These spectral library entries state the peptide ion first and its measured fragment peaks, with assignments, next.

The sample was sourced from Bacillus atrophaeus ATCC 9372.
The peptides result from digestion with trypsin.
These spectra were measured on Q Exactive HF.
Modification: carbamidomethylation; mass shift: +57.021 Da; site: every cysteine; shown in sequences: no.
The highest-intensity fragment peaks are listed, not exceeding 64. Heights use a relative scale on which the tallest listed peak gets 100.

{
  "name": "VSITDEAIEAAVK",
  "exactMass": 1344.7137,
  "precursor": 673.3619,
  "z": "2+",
  "mzs": [101.071, 102.055, 102.544, 110.072, 120.081, 129.102, 130.087, 136.076, 140.184, 147.113, 159.113, 173.129, 183.148, 185.164, 187.108, 187.144, 197.128, 198.084, 199.180, 201.124, 204.134, 215.138, 217.082, 219.148, 244.163, 247.702, 282.181, 288.204, 312.155, 317.216, 360.195, 388.255, 517.298, 614.820, 630.384, 701.416, 759.376, 822.370, 830.457, 830.630, 882.378, 945.479, 1046.533, 1159.603, 1246.617, 1247.640],
  "intensities": [14, 12, 12, 32, 60, 84, 17, 94, 12, 45, 30, 43, 16, 14, 49, 16, 16, 13, 16, 34, 20, 28, 16, 15, 18, 14, 36, 15, 14, 21, 15, 28, 21, 25, 14, 36, 20, 18, 17, 15, 14, 76, 100, 23, 15, 15],
  "annotation": ["", "imm E", "", "", "", "y1-H2O+", "y1-NH3+", "", "", "y1+", "a2+", "SI-CO internal", "", "", "b2+", "IT-CO internal", "IT-H2O internal", "", "", "SI internal", "", "IT internal", "TD internal", "", "", "", "b3-H2O+", "", "", "y3+", "", "y4+", "y5+", "y12-H2O++", "y6+", "y7+", "", "", "y8+", "", "", "y9+", "y10+", "y11+", "", ""]
}
How sure: 0.99

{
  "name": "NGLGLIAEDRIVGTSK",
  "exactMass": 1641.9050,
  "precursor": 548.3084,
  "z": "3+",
  "mzs": [120.081, 127.050, 129.102, 130.087, 136.075, 143.118, 144.077, 147.113, 167.081, 171.112, 172.071, 175.105, 175.121, 183.149, 185.091, 187.144, 197.128, 199.181, 200.139, 203.103, 212.102, 215.139, 217.136, 226.119, 228.135, 234.144, 240.134, 246.181, 249.160, 251.148, 272.172, 285.155, 325.151, 347.204, 392.212, 438.247, 497.285, 533.891, 538.207, 538.290, 539.259, 539.753, 571.285, 584.852, 588.314, 594.827, 641.390, 651.382, 659.346, 670.880, 679.883, 716.362, 736.431, 747.366, 758.421, 760.461, 769.931, 770.391, 812.495, 819.363, 878.445, 1006.007, 1057.558, 1075.566],
  "intensities": [30, 14, 99, 56, 50, 30, 16, 55, 41, 15, 57, 18, 47, 43, 15, 15, 30, 19, 13, 20, 18, 23, 15, 21, 18, 19, 15, 12, 19, 14, 36, 33, 16, 19, 21, 13, 23, 18, 13, 30, 30, 21, 28, 18, 14, 68, 13, 17, 31, 12, 100, 17, 17, 14, 16, 14, 15, 36, 33, 28, 14, 12, 22, 28],
  "annotation": ["", "", "y1-H2O+", "y1-NH3+", "", "", "a2+", "y1+", "", "", "b2+", "", "", "", "", "", "", "", "", "", "", "", "", "", "GLG internal", "y2+", "", "", "", "", "", "b3+", "b4-NH3+", "", "y4+", "y8++", "", "", "", "y10++", "", "", "", "", "", "y11++", "", "y12++", "", "y13-H2O++", "y13++", "", "y14++", "", "", "y7+", "", "", "", "", "", "", "y10-H2O+", "y10+"]
}
How sure: 0.99

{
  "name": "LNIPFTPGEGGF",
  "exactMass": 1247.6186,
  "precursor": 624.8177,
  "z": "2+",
  "mzs": [87.056, 101.071, 102.055, 110.072, 120.081, 127.086, 129.102, 130.065, 133.065, 136.076, 155.081, 166.086, 175.119, 177.103, 183.113, 187.071, 200.139, 203.085, 211.107, 217.133, 223.107, 228.134, 239.094, 244.093, 245.129, 256.128, 280.130, 284.125, 313.224, 325.186, 328.164, 329.173, 341.147, 341.218, 346.175, 385.171, 398.167, 409.168, 416.175, 441.251, 448.182, 459.258, 466.191, 481.203, 517.236, 538.267, 545.234, 555.291, 556.276, 563.245, 573.304, 611.281, 629.290, 641.365, 646.284, 658.391, 664.293, 665.304, 686.397, 743.329, 803.395, 890.402, 908.405, 950.473],
  "intensities": [3, 2, 4, 2, 42, 3, 5, 2, 2, 6, 7, 38, 4, 4, 5, 3, 5, 3, 9, 6, 13, 77, 4, 4, 10, 3, 7, 16, 2, 2, 15, 3, 8, 8, 16, 3, 5, 3, 4, 3, 4, 3, 3, 2, 3, 3, 9, 3, 6, 100, 10, 4, 4, 2, 3, 4, 13, 3, 7, 2, 2, 4, 5, 3],
  "annotation": ["imm N", "", "imm E", "", "imm F", "PG-CO internal", "", "", "", "", "PG internal", "y1+", "", "", "", "GE internal", "a2+", "", "b2-NH3+", "PF-CO internal", "y2+", "b2+", "", "GEG internal", "PF internal", "TPG internal", "y3+", "PGE internal", "a3+", "NIP internal", "PFT-H2O internal", "", "PGEG internal", "b3+", "PFT internal", "TPGE internal", "PGEGG internal", "y4+", "", "", "y5-H2O+", "IPFT internal", "y5+", "", "", "", "y6-H2O+", "", "", "y6+", "", "", "PFTPGE internal", "", "y7-H2O+", "", "y7+", "", "", "", "", "y9-H2O+", "y9+", ""]
}
How sure: 0.99